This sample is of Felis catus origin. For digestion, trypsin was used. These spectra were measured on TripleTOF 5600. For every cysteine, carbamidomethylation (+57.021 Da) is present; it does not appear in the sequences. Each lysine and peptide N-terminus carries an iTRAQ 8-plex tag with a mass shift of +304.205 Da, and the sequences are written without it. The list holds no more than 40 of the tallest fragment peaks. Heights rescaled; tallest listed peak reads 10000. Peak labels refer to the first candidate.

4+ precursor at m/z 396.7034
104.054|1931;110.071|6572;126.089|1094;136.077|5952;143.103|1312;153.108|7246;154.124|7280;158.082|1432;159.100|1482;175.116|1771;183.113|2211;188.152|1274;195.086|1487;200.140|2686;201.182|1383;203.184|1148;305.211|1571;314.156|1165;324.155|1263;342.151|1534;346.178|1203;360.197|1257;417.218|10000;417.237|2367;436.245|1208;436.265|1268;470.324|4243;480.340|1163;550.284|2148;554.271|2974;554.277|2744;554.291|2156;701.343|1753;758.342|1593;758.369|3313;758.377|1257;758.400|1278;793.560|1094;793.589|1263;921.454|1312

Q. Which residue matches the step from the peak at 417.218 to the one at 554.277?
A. The peaks are 137.059 apart, matching histidine (H) with residue mass 137.059.

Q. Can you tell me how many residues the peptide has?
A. Peptide length = 11 residues.

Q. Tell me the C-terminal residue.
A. Arginine [R].

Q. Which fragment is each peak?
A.
175.116 → y1
360.197 → y3
417.218 → y4
554.277 → y5
701.343 → y6
758.369 → y7
342.151 → int(GFH)
104.054 → immonium M
110.071 → immonium H
136.077 → immonium Y
305.211 → intact tag

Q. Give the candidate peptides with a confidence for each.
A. MNLYGFHGGQR
Chance of being right: 99%
Other contenders: none found

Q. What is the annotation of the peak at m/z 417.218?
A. The peak at m/z 417.218 is assigned to y4, which represents the last 4 residues (GGQR), charge 1+.

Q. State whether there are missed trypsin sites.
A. None.